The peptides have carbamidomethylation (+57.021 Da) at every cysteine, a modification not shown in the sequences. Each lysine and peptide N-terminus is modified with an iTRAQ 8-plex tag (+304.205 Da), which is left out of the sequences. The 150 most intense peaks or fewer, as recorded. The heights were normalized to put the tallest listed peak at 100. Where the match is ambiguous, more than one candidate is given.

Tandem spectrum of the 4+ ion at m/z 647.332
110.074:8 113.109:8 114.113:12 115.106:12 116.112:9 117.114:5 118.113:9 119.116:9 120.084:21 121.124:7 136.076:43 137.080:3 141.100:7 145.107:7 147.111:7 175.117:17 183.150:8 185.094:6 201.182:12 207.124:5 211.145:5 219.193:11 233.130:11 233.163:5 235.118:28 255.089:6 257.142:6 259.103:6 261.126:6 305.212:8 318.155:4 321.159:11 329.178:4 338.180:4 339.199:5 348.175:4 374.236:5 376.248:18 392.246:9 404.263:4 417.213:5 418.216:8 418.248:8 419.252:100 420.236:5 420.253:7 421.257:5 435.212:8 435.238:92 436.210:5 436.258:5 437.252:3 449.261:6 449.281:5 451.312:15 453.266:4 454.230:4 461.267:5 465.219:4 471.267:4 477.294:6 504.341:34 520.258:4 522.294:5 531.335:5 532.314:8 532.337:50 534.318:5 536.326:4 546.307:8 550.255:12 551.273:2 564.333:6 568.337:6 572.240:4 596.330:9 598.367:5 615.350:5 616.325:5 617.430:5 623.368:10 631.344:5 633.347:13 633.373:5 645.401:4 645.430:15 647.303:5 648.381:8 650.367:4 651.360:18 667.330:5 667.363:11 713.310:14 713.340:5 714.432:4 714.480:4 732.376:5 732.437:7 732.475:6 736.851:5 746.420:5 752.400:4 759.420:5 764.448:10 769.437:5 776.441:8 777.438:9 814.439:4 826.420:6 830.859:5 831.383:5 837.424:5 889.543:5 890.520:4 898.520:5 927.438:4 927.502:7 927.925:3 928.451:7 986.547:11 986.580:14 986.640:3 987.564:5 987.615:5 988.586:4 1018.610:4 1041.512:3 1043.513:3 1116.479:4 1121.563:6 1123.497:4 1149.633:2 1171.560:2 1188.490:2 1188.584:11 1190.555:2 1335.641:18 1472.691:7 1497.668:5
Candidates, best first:
* NLLSPSTPHFFNTLYDPYR (99%)
Formula: C114[13C]7H176N29[15N]O33
Monoisotopic mass: 2585.3221 Da
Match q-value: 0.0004
Protein match: UDP-arabinopyranose mutase (Ahy_A05g024137, A0A445D5H5)
Species: Arachis hypogaea
Observed mass: 2585.299 Da
What each peak is:
ion	m/z
y1	175.117
y2	338.180
y3	435.238
y4	550.255
y5	713.310
y6	826.420
y7	927.438
y8	1041.512
y9	1188.584
y10	1335.641
y11	1472.691
y11++	736.851
y15++	927.925
b1	419.252
b2	532.337
b3	645.430
y2-NH3	321.159
y3-NH3	418.216
y9-NH3	1171.560
b4-H2O	714.432
b6-H2O	898.520
a2	504.341
a3	617.430
internal PH-CO	207.124
internal PH	235.118
Imm-H	110.074
Imm-Y	136.076
cleaved tag	305.212
reporter ion	113.109
reporter ion	114.113
reporter ion	115.106
reporter ion	116.112
reporter ion	117.114
reporter ion	118.113
reporter ion	119.116
Imm-Y 13C	137.080
b1 13C	420.253

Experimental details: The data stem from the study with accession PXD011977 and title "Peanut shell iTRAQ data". This sample is of Arachis hypogaea origin. Experimental condition: run type: fraction series; material: shell; extract: high-pH reversed-phase peptide fraction; itraq channels: mixed treatment conditions. Digestion enzyme: trypsin. Recorded on TripleTOF 5600.